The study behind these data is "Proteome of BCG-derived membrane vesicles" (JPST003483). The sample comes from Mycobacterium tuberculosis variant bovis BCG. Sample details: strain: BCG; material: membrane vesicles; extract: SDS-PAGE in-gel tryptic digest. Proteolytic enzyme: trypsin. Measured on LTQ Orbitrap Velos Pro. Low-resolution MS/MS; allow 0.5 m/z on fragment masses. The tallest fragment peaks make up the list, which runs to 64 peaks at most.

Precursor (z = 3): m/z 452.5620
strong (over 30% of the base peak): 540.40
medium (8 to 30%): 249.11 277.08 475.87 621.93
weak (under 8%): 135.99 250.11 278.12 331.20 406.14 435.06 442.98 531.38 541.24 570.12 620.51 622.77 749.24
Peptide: LYEGGVYAGDRR
Estimated probability: 90%
PTMs: none | Formula: C59H90N18O19 | Precursor mass error: +0.9 ppm | Matched intensity: 92% | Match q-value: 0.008 | Observed mass: 1354.664 Da
Peaks accounted for:
331.20 → y2
475.87 → y9^2
540.40 → y10^2
621.93 → y11^2
277.08 → b2
406.14 → b3
531.38 → y10-H2O^2
249.11 → a2
135.99 → Imm-Y